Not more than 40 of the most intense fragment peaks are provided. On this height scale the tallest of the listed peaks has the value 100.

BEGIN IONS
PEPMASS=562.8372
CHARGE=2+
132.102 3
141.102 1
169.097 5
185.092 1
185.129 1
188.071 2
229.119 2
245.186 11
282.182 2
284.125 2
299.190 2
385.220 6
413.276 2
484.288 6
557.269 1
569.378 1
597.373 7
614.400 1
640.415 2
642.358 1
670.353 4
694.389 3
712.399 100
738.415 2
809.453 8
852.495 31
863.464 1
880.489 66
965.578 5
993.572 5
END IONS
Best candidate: RIDVLDPALL
Confidence: firm
Chemical formula: C51H89N13O15
Monoisotopic mass: 1123.6601 Da
Precursor mass error: -0.2 ppm
Share of listed intensity explained: 95%
Bonds covered: 7 of 9
Protein's organism: Caenorhabditis elegans
Measured neutral mass: 1123.660 Da
Termini: one end was not made by the enzyme
Order not shown by the fragments: R1-D3
Peaks accounted for: 132.102 y1 +L; 245.186 y2 +L; 413.276 y4 +PA; 385.220 b3 +RID; 484.288 b4 +V; 597.373 b5 +L; 299.190 b5++; 712.399 b6 +D; 809.453 b7 +P; 880.489 b8 +A; 993.572 b9 +L; 694.389 b6-H2O; 863.464 b8-NH3; 569.378 a5; 852.495 a8; 965.578 a9; 141.102 int(PA-CO); 169.097 int(PA); 185.129 int(AL); 229.119 int(ID); 282.182 int(PAL); 284.125 int(DPA)

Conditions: Material from Caenorhabditis elegans was analysed. Conditions of this sample: strain: syp-4::ha(ie29); gfp::cosa-1(meIs8); genotype: HA-tagged SYP-4, GFP-tagged COSA-1; material: meiotic nuclei from germline; time: young adult (48 hours after L1); medium: peptone-enriched nematode growth medium with E. coli OP50; treatment: bait: anti-HA antibody (SYP-4::HA); extract: anti-HA immunoprecipitation, in-gel digestion. The peptides come from proteins digested with chymotrypsin.